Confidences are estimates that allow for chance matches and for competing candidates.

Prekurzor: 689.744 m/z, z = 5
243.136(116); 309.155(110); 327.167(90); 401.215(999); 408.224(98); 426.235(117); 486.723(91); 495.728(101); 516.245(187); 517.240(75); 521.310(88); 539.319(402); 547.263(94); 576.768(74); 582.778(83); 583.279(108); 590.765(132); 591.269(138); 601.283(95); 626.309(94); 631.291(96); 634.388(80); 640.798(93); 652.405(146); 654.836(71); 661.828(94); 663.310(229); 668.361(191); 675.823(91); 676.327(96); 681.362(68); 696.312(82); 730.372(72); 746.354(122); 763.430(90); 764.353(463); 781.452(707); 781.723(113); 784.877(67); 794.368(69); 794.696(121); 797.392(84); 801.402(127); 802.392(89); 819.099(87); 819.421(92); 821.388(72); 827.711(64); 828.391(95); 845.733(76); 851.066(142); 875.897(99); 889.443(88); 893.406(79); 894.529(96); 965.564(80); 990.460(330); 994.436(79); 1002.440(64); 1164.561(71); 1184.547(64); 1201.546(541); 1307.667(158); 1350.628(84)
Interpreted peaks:
y3 +PER 401.215
y4 +D 516.245
y5 +F 663.310
y6 +T 764.353
y7 +E 893.406
y8 +P 990.460
y8++ 495.728
y10 +PN 1201.546
y10++ 601.283
y14++ 875.897
y20+++ 794.368
y22+++ +AV 851.066
b6 539.319
b7 +L 652.405
b8 +E 781.452
b9 +I 894.529
b10 +A 965.564
b23+++ 819.099
y6-H2O 746.354
y8-H2O++ 486.723
b6-H2O 521.310
b7-H2O 634.388
b8-H2O 763.430
LE internal 243.136
PNP internal 309.155
PAGT internal 327.167
PAGTV internal 426.235
y20+++ iso1 794.696
Suggested sequence: IPAGTVLEIAVGALHHDPEHWPNPETFDPER, 0.90
Modifications: none
Monoisotopic mass: 3443.6899 Da
Cleavages seen: 14 of 30
Source protein: Thromboxane-A synthase (Tbxas1, P36423)
Observed mass: 3443.684 Da
Residues whose order the peaks leave open: I1-V6, G12-D17, P18-W21, P22-N23, P29-R31

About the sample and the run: The specimen is from Mus musculus. Protease for the digest: trypsin. Instrument: Orbitrap Exploris 480, HCD.